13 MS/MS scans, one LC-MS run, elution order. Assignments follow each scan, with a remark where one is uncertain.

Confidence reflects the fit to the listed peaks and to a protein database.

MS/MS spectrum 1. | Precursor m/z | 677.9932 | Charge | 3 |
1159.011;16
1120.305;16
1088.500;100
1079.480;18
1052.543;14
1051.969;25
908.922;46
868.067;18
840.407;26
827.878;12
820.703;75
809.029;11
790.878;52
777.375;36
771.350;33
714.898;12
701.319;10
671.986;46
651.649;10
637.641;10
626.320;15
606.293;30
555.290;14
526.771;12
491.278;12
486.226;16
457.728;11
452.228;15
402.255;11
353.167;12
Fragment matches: y5 = 491.28; y8 +GND = 777.38; y9++ +H(cam) = 486.23; y14++ = 790.88; y15++ +V = 840.41; y16++ +H = 908.92; y16+++ = 606.29; b4 = 452.23; b13++ = 771.35; b14++ +L = 827.88; b8-H2O++ = 457.73; precursor-H2O+++ = 671.99
Best hit: NTHVYAFVEH(cam)GNDLGSSK (35%)

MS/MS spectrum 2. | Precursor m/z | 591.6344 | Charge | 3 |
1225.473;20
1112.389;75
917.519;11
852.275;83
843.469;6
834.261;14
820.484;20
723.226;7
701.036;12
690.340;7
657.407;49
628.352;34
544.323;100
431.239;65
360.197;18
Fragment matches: y3 +ANR = 360.20; y4 +A = 431.24; y5 +I = 544.32; y6 +I = 657.41; y7 +Y = 820.48; y8 +P = 917.52
Best hit: RTHAC(cam)TEPYIIAANR (90%)
Molecular formula: C75H121N25O23S
Bond coverage: 6 of 14

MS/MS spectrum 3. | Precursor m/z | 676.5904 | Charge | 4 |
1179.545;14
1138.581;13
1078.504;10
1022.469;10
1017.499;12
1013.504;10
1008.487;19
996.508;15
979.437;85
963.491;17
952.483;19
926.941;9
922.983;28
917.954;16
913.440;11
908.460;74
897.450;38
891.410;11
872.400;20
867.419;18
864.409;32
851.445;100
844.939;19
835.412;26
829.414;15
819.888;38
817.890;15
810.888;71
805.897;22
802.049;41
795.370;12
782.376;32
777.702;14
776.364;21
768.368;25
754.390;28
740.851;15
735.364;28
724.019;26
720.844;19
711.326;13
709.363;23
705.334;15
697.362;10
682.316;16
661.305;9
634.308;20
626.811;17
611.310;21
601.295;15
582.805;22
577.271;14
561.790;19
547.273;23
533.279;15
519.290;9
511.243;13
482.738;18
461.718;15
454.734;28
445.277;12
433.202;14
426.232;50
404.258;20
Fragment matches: none made
Best hit: unidentified

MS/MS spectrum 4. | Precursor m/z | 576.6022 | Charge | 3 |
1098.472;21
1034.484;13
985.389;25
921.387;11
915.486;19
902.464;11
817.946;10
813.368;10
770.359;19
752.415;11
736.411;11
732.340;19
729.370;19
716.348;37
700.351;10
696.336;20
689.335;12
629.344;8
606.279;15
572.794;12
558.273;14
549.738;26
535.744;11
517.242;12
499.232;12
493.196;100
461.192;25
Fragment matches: y4 = 517.24; b8 = 985.39; b8++ = 493.20; b9 +L = 1098.47; b9++ = 549.74; b10++ +I = 606.28; y4-H2O = 499.23; b8-CH4SO = 921.39
Best hit: M(ox)HVEHGYDLIYTPH (40%) or MHVEH(ox)GYDLIYTPH (5%) or MH(ox)VEHGYDLIYTPH (5%)
The doubt is over which residue is modified.

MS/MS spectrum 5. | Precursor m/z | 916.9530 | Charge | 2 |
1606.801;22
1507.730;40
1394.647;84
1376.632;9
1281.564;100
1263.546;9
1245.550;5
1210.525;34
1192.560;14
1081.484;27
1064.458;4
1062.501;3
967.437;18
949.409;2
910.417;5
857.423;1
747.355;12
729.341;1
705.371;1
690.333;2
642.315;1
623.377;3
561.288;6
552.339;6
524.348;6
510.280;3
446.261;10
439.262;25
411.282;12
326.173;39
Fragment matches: y4 = 446.26; y5 +D = 561.29; y6 +E = 690.33; y7 +G = 747.36; y8 +Y = 910.42; y9 +G = 967.44; y10 +N = 1081.48; y11 +E = 1210.53; y12 +A = 1281.56; y13 +I = 1394.65; y14 +I = 1507.73; y15 +V = 1606.80; b3 +PEV = 326.17; b4 +I = 439.26; b5 +I = 552.34; b6 +A = 623.38; y7-H2O = 729.34; y10-NH3 = 1064.46; y12-H2O = 1263.55; y13-H2O = 1376.63; a5 = 524.35
Best hit: PEVIIAENGYGEDLGEK (99%)
Molecular formula: C80H125N19O30
Bond coverage: 12 of 16

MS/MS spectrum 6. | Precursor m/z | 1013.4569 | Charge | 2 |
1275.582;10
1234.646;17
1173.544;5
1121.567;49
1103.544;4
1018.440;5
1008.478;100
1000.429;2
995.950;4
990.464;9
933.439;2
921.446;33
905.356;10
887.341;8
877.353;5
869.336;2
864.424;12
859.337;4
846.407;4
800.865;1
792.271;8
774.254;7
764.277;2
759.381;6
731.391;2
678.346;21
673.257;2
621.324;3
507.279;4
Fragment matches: y10 = 1008.48; y11 +L = 1121.57; y12 +L = 1234.65; b8 = 792.27; b9 +L = 905.36; b10 +L = 1018.44; b13 +ASV = 1275.58; y10-H2O = 990.46; y11-H2O = 1103.54; b8-H2O = 774.25; b9-H2O = 887.34; b10-H2O = 1000.43
Best hit: GSDDVGM(ox)NLLASVAADEMSK (35%)

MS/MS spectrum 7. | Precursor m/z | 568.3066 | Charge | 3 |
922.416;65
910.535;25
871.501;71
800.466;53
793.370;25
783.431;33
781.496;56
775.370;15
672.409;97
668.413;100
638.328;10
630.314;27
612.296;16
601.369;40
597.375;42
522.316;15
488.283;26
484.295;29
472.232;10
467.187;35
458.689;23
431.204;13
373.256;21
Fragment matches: y4 = 484.30; y5 +L = 597.38; y6 +A = 668.41; y7 +I = 781.50; y8 +E = 910.54; b6 = 630.31; b7 +Y = 793.37; b8 +E = 922.42; b6-H2O = 612.30; b7-H2O = 775.37
Best hit: KLSDS(fo)AYEIALSHIK (30%) or KLS(fo)DSAYEIALSHIK (30%) or (fo)-KLSDSAYEIALSHIK (25%)
The doubt is over which residue is modified.

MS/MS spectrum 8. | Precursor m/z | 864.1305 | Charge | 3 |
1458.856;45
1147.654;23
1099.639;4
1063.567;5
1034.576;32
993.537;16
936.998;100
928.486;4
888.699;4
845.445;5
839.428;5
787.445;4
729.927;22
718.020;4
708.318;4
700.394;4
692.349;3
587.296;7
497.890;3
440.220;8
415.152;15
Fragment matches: y8 = 1034.58; y9 +I = 1147.65; y12 +PTL = 1458.86; y12++ = 729.93; y13++ +D = 787.45; y16++ +PSD = 937.00; y17++ +I = 993.54; y16-NH3++ = 928.49; b5-H2O = 587.30; b6-H2O = 700.39
Best hit: GLTWFIPSDDPTLISK(cam)QQLFAR (35%)

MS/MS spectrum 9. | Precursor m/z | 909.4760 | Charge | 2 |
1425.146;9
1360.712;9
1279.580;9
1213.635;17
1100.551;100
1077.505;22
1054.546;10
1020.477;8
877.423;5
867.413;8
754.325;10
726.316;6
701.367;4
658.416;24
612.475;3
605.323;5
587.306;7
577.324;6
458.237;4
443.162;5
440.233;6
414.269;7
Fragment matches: y6 = 658.42; y10 = 1100.55; y11 +I = 1213.64; y12 +F = 1360.71; b4 = 458.24; b4-H2O = 440.23
Best hit: GLTWFIPS(fo)DDPTLISK (35%)

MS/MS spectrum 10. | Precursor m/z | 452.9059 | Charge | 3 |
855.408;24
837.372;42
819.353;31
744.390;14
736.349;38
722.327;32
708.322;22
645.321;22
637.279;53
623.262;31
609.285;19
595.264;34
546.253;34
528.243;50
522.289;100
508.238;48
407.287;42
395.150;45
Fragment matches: y4 = 522.29; b4 = 508.24; b5 +E = 637.28; b6 +V = 736.35; a5 = 609.29; internal E(al)LQ = 395.15
Best hit: LELQEVVDFLK plus an aluminium ion in place of three protons (+23.958 Da), site not determined (40%)

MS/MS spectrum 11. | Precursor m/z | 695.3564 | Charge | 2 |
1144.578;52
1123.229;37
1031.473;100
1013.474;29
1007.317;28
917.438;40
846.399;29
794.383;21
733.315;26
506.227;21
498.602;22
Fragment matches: b8 = 733.32; b9 +L = 846.40; b10 +A = 917.44; b11 +N = 1031.47; b11-H2O = 1013.47
Best hit: TPGFSGADLANLLN (90%)
Molecular formula: C61H96N16O21
Bond coverage: 4 of 13

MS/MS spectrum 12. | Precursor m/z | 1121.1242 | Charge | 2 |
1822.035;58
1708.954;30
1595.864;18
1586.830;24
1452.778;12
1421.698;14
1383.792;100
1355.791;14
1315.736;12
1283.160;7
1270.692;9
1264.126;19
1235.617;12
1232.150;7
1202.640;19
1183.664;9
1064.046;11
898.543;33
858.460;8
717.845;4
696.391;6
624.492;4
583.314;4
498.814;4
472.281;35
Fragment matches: y9 = 858.46; y16 = 1586.83; b8 = 898.54; b11 +PST = 1183.66; b12 +S = 1270.69; b13 +L = 1383.79; b15 +PD = 1595.86; b16 +I = 1708.95; b17 +L = 1822.04; a13 = 1355.79
Best hit: VTLVELSRPSTSLPDILSGIGS (90%)
Molecular formula: C98H169N25O34
Bond coverage: 8 of 21

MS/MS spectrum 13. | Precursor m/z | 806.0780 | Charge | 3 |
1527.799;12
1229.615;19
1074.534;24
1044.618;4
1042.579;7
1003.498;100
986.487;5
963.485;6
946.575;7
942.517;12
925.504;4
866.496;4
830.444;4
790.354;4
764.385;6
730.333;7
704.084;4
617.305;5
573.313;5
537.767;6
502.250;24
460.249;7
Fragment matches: y5 = 617.31; y8 +PVW(kyn) = 1003.50; y8++ = 502.25; y9 +A = 1074.53; y9++ = 537.77; y14++ = 764.39; b12 = 1229.62; y6-NH3 = 790.35; y8-NH3 = 986.49
Best hit: TLFGIDIEPADGLAPVW(kyn)NNDVR (40%)

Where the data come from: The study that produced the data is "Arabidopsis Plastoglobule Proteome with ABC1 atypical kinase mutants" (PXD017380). The sample is from Arabidopsis thaliana. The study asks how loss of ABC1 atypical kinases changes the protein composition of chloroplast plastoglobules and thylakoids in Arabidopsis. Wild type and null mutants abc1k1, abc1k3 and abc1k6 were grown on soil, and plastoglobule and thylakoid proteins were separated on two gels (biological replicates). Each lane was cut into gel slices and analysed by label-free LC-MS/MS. Sample details: strain: Col-0; time: 2.5 weeks growth; medium: soil, 16 hour photoperiod. The digest was prepared with trypsin. The instrument was Q Exactive.